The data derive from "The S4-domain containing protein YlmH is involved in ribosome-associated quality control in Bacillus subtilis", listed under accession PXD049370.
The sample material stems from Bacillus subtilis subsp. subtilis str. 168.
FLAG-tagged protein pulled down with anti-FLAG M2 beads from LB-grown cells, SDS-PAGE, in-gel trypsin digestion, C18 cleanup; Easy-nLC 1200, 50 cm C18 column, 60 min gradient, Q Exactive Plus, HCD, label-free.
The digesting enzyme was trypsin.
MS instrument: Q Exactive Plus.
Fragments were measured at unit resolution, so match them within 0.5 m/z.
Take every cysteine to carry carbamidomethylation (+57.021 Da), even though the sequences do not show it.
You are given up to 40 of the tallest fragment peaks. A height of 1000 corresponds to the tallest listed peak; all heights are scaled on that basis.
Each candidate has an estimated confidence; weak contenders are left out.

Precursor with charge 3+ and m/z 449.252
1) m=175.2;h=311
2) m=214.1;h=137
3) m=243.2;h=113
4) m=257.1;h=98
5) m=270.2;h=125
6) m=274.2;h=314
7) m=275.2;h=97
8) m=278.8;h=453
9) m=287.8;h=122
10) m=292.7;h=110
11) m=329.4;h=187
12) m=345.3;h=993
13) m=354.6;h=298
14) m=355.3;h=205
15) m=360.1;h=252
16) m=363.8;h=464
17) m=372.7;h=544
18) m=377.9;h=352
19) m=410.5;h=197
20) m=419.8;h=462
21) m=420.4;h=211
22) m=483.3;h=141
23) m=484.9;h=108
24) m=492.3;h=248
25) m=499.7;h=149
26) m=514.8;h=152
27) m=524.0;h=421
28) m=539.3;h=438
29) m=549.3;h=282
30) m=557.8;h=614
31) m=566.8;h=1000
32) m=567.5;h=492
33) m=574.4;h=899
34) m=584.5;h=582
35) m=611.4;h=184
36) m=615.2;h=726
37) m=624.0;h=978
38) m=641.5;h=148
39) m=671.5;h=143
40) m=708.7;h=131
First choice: VNKLESTQTAVR - very high
Modifications: none; Theoretical neutral mass: 1344.7361 Da; Explained intensity: 42%; From protein: Cell wall-associated protease (wprA, P54423); Location: 738-749; Taxon: Bacillus subtilis; Neutral mass: 1344.734 Da; Order not shown by the fragments: K3-E5, Q8-T9
Peak identities: 175.2 = y1 | 214.1 = b2 | 274.2 = y2 | 287.8 = y5^2 | 292.7 = b5^2 | 345.3 = y3 | 492.3 = b9-H2O^2 | 566.8 = y10^2 | 574.4 = y5 | 584.5 = b5 | 624.0 = y11^2 | 671.5 = b6